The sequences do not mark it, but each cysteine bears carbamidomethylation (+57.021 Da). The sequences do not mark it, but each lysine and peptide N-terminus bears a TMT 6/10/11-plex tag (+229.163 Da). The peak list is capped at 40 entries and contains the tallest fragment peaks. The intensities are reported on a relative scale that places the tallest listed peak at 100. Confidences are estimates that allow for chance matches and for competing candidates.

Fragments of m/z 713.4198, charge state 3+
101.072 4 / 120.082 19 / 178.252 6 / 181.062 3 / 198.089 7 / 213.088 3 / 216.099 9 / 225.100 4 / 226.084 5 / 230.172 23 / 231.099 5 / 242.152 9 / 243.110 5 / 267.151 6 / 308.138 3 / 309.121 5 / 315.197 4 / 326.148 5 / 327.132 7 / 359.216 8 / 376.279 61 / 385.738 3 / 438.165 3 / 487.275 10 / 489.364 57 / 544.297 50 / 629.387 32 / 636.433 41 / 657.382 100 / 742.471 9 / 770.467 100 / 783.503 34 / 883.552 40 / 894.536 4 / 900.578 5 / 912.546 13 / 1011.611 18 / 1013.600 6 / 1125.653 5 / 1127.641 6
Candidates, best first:
1. EQGIILQNTEFFLK, 99%
Calculated monoisotopic mass: 2137.2189 Da
Precursor mass error: +8.7 ppm
Intensity explained: 92%
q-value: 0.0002
Source protein: AAA+ ATPase domain-containing protein (Dhaf_3284, B8G2F2)
Position in protein: 242-255
Organism: Desulfitobacterium hafniense
Precursor neutral mass: 2137.238 Da
Order not shown by the fragments: none
Fragment assignments: 657.382 [b(4)+]; 770.467 [b(5)+]; 376.279 [y(1)+]; 489.364 [y(2)+]; 544.297 [b(3)+]; 636.433 [y(3)+]; 883.552 [b(6)+]; 783.503 [y(4)+]; 629.387 [a(4)+]; 230.172 [cleaved tag]; 120.082 [Imm-F]; 1011.611 [b(7)+]; 912.546 [y(5)+]; 487.275 [b(2)+]; 742.471 [a(5)+]; 216.099 [NT internal]; 242.152 [LQ internal]; 359.216 [b(1)+]; 198.089 [NT-H2O internal]; 1013.600 [y(6)+]; 1127.641 [y(7)+]; 1125.653 [b(8)+]; 243.110 [QN internal]; 231.099 [TE internal]; 101.072 [Imm-Q]; 894.536 [y(5)-H2O+]; 213.088 [TE-H2O internal]

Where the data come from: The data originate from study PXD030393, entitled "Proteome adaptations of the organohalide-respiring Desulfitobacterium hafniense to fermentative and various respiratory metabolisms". The biological source of the sample is Desulfitobacterium hafniense DCB-2. Recorded for this sample: strain: DCB-2; material: cells; extract: OFF-Gel peptide fraction; fraction: 02. The digest was prepared with trypsin. Instrument and fragmentation method: Orbitrap Fusion Lumos, HCD.